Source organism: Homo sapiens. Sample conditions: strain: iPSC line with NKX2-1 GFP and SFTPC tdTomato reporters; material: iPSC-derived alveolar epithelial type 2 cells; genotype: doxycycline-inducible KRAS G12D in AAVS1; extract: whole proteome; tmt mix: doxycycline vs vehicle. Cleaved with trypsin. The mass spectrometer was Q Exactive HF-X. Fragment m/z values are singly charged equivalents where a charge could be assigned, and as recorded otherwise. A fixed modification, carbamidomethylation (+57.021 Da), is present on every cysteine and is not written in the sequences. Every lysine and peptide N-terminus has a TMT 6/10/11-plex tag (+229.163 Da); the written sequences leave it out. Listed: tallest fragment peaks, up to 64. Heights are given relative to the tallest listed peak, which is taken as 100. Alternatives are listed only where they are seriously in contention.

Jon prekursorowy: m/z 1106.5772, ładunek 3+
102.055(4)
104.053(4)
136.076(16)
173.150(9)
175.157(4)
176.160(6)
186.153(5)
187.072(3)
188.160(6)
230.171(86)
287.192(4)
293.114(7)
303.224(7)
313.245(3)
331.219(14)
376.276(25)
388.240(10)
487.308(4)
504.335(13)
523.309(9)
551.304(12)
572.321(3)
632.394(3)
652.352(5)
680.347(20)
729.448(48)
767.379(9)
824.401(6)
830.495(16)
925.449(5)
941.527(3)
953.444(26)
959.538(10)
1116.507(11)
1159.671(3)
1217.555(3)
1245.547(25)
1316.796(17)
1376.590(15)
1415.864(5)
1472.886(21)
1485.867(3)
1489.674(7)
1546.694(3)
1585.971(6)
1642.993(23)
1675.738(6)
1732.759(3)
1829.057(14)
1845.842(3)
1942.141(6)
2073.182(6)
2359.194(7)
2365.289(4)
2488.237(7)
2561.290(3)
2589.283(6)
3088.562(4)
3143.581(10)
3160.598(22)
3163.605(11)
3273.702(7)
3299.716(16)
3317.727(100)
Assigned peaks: y1+ +K (376.276) | y2+ +Q (504.335) | y3+ +Q (632.394) | y4+ +P (729.448) | y5+ +T (830.495) | y6+ +E (959.538) | y7+ +K (1316.796) | y8+ +V (1415.864) | y9+ +G (1472.886) | y10+ +L (1585.971) | y11+ +G (1642.993) | y13+ +GE (1829.057) | y14+ +L (1942.141) | y15+ +M (2073.182) | y17+ +YE (2365.289) | b1+ +T (331.219) | b2+ +G (388.240) | b3+ +Y (551.304) | b4+ +E (680.347) | b5+ +S (767.379) | b6+ +G (824.401) | b7+ +E (953.444) | b8+ +Y (1116.507) | b9+ +E (1245.547) | b10+ +M (1376.590) | b11+ +L (1489.674) | b12+ +G (1546.694) | b13+ +E (1675.738) | b14+ +G (1732.759) | b15+ +L (1845.842) | b18+ +GVK (2359.194) | b19+ +E (2488.237) | b20+ +T (2589.283) | y2-NH3+ (487.308) | y6-H2O+ (941.527) | a1+ (303.224) | a3+ (523.309) | a4+ (652.352) | a7+ (925.449) | a9+ (1217.555) | a20+ (2561.290) | parent+ (3317.727) | internal GE (187.072) | internal YE (293.114) | imm(E) (102.055) | imm(M) (104.053) | imm(Y) (136.076) | cleaved tag (230.171)
Leading candidate: TGYESGEYEMLGEGLGVKETPQQK, secure
Mass error: -0.2 ppm
Cleavages seen: 23 of 23
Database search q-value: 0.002
Residues whose order the peaks leave open: none